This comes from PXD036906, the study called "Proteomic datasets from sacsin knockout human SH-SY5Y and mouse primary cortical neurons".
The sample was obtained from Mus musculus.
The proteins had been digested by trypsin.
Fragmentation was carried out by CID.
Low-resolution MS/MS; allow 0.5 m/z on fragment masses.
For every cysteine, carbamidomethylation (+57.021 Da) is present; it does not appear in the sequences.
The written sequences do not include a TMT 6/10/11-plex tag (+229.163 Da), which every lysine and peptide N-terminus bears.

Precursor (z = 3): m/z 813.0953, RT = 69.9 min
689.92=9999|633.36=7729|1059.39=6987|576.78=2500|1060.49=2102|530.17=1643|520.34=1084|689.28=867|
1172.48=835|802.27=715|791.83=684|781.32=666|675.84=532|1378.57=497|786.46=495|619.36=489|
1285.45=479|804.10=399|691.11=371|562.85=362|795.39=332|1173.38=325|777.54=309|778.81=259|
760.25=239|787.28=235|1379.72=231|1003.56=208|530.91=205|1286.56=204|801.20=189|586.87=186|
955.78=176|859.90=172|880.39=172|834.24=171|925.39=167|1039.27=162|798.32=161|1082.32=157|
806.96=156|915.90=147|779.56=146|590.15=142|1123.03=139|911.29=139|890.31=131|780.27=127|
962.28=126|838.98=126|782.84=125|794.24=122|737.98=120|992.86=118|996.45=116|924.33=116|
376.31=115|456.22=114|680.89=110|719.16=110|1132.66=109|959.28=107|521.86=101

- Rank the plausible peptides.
  DCHGLVQILIPQDESAASVR (confident)

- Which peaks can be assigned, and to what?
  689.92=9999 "b10++"|633.36=7729 "b9++"|1059.39=6987 "y10"|576.78=2500 "b8++"|1060.49=2102 "y10 isotope"|530.17=1643 "y10++"|520.34=1084 "b7++"|689.28=867 "?"|
1172.48=835 "y11"|802.27=715 "b12++"|791.83=684 "?"|781.32=666 "?"|675.84=532 "?"|1378.57=497 "b10"|786.46=495 "?"|619.36=489 "?"|
1285.45=479 "y12"|804.10=399 "?"|691.11=371 "?"|562.85=362 "?"|795.39=332 "?"|1173.38=325 "y11 isotope"|777.54=309 "?"|778.81=259 "?"|
760.25=239 "?"|787.28=235 "?"|1379.72=231 "b10 isotope"|1003.56=208 "b16++"|530.91=205 "?"|1286.56=204 "y12 isotope"|801.20=189 "?"|586.87=186 "?"|
955.78=176 "?"|859.90=172 "?"|880.39=172 "?"|834.24=171 "?"|925.39=167 "?"|1039.27=162 "?"|798.32=161 "?"|1082.32=157 "?"|
806.96=156 "?"|915.90=147 "?"|779.56=146 "?"|590.15=142 "?"|1123.03=139 "?"|911.29=139 "?"|890.31=131 "?"|780.27=127 "?"|
962.28=126 "?"|838.98=126 "?"|782.84=125 "?"|794.24=122 "?"|737.98=120 "?"|992.86=118 "?"|996.45=116 "?"|924.33=116 "?"|
376.31=115 "?"|456.22=114 "?"|680.89=110 "?"|719.16=110 "?"|1132.66=109 "?"|959.28=107 "?"|521.86=101 "?"

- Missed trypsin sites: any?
  Zero.

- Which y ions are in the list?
  y10, y11 and y12.

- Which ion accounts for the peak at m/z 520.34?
  Assignment for m/z 520.34: b7++, i.e. the first 7 residues (DCHGLVQ), charge 2+.